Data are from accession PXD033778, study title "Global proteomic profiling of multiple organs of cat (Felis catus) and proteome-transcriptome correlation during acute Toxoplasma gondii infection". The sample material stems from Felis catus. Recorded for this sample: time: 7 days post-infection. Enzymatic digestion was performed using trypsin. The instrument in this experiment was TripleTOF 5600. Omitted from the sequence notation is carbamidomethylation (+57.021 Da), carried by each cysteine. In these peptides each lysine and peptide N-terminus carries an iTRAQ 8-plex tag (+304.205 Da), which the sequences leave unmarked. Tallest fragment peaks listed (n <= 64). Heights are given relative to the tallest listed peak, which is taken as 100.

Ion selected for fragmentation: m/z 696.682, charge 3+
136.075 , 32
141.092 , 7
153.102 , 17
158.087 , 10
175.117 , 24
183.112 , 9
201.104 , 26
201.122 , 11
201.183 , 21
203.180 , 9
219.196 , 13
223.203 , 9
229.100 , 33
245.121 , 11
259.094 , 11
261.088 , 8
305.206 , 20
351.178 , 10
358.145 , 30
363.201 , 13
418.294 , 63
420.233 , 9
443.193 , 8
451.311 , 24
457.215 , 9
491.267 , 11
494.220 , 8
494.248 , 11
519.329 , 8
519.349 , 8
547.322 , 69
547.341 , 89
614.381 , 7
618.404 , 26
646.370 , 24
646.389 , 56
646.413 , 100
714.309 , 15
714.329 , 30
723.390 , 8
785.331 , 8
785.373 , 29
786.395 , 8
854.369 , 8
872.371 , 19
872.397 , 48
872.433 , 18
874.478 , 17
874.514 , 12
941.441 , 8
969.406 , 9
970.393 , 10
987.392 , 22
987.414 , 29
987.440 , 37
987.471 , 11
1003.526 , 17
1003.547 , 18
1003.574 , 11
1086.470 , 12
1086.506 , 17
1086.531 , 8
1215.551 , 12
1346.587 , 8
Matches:
1. LEVPMEVNSAGYMTSR: firm, 99%
Chemical formula: C82[13C]7H146N23[15N]O29S2; Monoisotopic mass: 2087.0334 Da; Backbone bonds with an ion: 11 of 15; Taxon: Felis catus; Precursor neutral mass: 2087.024 Da; Order not shown by the fragments: P4-M5, V7-N8, G11-Y12, T14-S15
Matched peaks:
136.075 , 32 [immonium Y]
141.092 , 7 [?]
153.102 , 17 [?]
158.087 , 10 [?]
175.117 , 24 [y1]
183.112 , 9 [?]
201.104 , 26 [?]
201.122 , 11 [?]
201.183 , 21 [?]
203.180 , 9 [?]
219.196 , 13 [?]
223.203 , 9 [?]
229.100 , 33 [PM internal]
245.121 , 11 [y2-NH3]
259.094 , 11 [?]
261.088 , 8 [?]
305.206 , 20 [?]
351.178 , 10 [?]
358.145 , 30 [PME internal]
363.201 , 13 [y3]
418.294 , 63 [b1]
420.233 , 9 [?]
443.193 , 8 [?]
451.311 , 24 [?]
457.215 , 9 [EVPM internal]
491.267 , 11 [?]
494.220 , 8 [?]
494.248 , 11 [y4]
519.329 , 8 [?]
519.349 , 8 [a2]
547.322 , 69 [?]
547.341 , 89 [b2]
614.381 , 7 [?]
618.404 , 26 [a3]
646.370 , 24 [?]
646.389 , 56 [?]
646.413 , 100 [b3]
714.309 , 15 [?]
714.329 , 30 [y6]
723.390 , 8 [?]
785.331 , 8 [?]
785.373 , 29 [y7]
786.395 , 8 [?]
854.369 , 8 [?]
872.371 , 19 [?]
872.397 , 48 [y8]
872.433 , 18 [?]
874.478 , 17 [?]
874.514 , 12 [b5]
941.441 , 8 [?]
969.406 , 9 [y9-NH3]
970.393 , 10 [?]
987.392 , 22 [?]
987.414 , 29 [?]
987.440 , 37 [?]
987.471 , 11 [?]
1003.526 , 17 [?]
1003.547 , 18 [b6]
1003.574 , 11 [?]
1086.470 , 12 [?]
1086.506 , 17 [?]
1086.531 , 8 [?]
1215.551 , 12 [?]
1346.587 , 8 [?]